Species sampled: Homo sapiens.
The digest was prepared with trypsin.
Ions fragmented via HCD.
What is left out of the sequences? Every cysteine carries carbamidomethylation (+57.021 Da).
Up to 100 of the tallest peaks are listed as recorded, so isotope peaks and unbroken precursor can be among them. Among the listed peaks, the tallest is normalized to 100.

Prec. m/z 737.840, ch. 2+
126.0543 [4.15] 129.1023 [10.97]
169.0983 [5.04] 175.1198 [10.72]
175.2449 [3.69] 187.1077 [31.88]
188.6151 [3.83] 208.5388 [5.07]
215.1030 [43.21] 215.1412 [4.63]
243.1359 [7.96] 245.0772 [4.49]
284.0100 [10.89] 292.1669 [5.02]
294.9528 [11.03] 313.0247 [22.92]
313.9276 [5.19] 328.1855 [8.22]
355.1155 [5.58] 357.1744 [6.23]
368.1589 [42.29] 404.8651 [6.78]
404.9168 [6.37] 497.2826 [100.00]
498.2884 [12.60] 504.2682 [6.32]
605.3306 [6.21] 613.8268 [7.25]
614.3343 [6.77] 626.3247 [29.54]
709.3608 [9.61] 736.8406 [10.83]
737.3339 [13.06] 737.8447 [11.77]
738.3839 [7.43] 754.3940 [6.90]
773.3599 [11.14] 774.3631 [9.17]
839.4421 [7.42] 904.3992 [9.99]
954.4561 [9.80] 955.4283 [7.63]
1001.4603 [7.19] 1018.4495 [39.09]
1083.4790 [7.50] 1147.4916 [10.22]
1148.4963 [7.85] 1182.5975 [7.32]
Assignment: DVLENMM(ox)EPPQR [95%]
Modified residues: oxidation on M7 | Formula: C60H99N17O22S2 | Theoretical neutral mass: 1473.6592 Da | Explained intensity: 55% | Bonds covered: 8 of 11 | Protein's organism: Homo sapiens | Order not shown by the fragments: D1-V2, P9-Q11
Interpreted peaks:
- 497.2826: y4+
- 215.1030: b2+
- 1018.4495: y8+
- 187.1077: a2+
- 626.3247: y5+
- 498.2884: y4+ M+1
- 773.3599: y6+
- 175.1198: y1+
- 1147.4916: y9+
- 904.3992: y7+
- 709.3608: y6-CH4SO+
- 774.3631: y6+ M+1
- 328.1855: b3+
- 243.1359: int LE
- 1148.4963: y9+ M+1
- 357.1744: int LEN